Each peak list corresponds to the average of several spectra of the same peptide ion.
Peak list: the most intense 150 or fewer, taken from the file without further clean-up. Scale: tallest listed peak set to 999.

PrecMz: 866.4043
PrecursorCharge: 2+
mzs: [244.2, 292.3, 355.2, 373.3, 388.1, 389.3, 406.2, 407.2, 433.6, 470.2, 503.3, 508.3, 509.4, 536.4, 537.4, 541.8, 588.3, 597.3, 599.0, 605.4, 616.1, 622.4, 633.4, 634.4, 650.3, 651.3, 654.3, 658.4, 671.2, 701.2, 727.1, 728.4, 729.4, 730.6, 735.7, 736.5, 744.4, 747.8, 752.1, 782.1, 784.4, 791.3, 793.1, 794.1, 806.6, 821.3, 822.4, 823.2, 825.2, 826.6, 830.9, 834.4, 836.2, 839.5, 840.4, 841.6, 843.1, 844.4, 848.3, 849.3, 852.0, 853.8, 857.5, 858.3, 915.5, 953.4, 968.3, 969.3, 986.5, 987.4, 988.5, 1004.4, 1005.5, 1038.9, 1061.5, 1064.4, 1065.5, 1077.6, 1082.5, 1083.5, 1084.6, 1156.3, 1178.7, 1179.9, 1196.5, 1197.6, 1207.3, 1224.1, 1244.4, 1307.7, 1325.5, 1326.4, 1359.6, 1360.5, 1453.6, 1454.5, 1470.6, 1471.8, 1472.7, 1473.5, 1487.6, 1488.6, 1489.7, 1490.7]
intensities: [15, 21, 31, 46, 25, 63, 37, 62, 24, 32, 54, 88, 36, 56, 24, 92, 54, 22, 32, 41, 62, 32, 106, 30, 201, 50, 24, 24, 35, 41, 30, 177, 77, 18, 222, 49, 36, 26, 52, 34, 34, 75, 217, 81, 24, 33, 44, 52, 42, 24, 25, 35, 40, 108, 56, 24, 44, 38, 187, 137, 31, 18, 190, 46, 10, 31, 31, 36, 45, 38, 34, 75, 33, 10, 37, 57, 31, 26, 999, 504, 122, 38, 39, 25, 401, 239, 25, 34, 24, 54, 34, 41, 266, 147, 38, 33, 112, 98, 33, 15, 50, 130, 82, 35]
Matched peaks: y2 244.2 | y3 407.2 | y4 508.3 | y6 728.4 | y9 1082.5 | y9^2+ 541.8 | y10 1196.5 | y11 1359.6 | y12 1487.6 | y13^2+ 793.1 | b3 373.3 | b5 650.3 | b8 1004.4 | b9 1061.5 | b11 1325.5 | b12 1488.6 | y3-H2O 389.3 | y5-NH3 654.3 | b3-H2O 355.2 | b5-NH3 633.4 | b8-H2O 986.5 | b12-H2O or y12-NH3 1470.6 | y4 M+1 509.4 | b5-NH3 M+1 634.4 | b5 M+1 651.3 | b8 M+1 1005.5 | y9 M+1 1083.5 | y10 M+1 1197.6 | y11 M+1 1360.5 | b12 M+1 1489.7
Peptide call: FPQYNPQEGYTYPK
Reliability: 0.99
Next best: none
PTMs: none
Backbone bonds with an ion: 10 of 13
From protein: Mediator of RNA polymerase II transcription subunit 6 (med6, Q9US45)

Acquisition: Material from Schizosaccharomyces pombe was analysed. Peptide fragmentation: CID. Fragment masses are of low resolution, good to about 0.5 m/z.